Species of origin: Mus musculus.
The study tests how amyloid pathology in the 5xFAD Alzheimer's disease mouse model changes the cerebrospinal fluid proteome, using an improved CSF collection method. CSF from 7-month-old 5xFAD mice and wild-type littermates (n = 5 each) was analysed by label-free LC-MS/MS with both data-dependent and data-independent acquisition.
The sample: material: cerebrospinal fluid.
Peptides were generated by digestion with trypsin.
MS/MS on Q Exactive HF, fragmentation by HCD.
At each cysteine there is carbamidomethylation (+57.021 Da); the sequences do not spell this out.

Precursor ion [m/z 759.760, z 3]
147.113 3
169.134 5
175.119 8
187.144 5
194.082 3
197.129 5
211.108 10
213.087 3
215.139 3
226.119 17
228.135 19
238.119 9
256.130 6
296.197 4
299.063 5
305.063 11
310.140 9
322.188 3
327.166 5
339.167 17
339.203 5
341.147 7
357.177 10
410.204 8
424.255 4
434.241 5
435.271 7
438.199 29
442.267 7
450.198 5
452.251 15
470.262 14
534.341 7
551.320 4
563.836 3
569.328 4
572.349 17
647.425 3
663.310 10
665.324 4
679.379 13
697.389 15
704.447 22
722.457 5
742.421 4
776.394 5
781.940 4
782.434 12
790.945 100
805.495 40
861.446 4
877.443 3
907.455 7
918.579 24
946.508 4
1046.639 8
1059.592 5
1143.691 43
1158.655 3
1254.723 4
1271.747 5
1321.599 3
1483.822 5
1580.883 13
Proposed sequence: VQPSATLPPDQPQITGLVLFR - 99%
Mods: none | Calculated mass: 2276.2529 Da | Matched intensity: 78% | Cleavages seen: 14 of 20 | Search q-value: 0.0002 | Protein match: Extracellular superoxide dismutase [Cu-Zn] (Sod3, O09164) | Taxon: Mus musculus
Fragment assignments: 790.945 = y14²⁺; 1143.691 = y10; 805.495 = y7; 438.199 = int. PPDQ; 918.579 = y8; 704.447 = y6; 228.135 = b2; 226.119 = int. QP; 572.349 = y10²⁺; 697.389 = b7; 470.262 = int. PSATL; 1580.883 = y14; 679.379 = b7-H2O; 782.434 = y14-NH3²⁺; 663.310 = int. PPDQPQ; 357.177 = int. PSAT; 211.108 = b2-NH3; 310.140 = int. PPD; 238.119 = int. PSA-H2O; 1046.639 = y9; 175.119 = y1; 341.147 = int. PDQ; 435.271 = y3; 534.341 = y4; 256.130 = int. PSA; 197.129 = int. TL-H2O; 187.144 = int. TL-CO; 1483.822 = y13; 1271.747 = y11; 339.203 = int. PQI; 742.421 = y13²⁺; 781.940 = y14-H2O²⁺; 1254.723 = y11-NH3; 322.188 = y2; 213.087 = int. PD; 563.836 = y10-NH3²⁺; 647.425 = y5; 215.139 = int. TL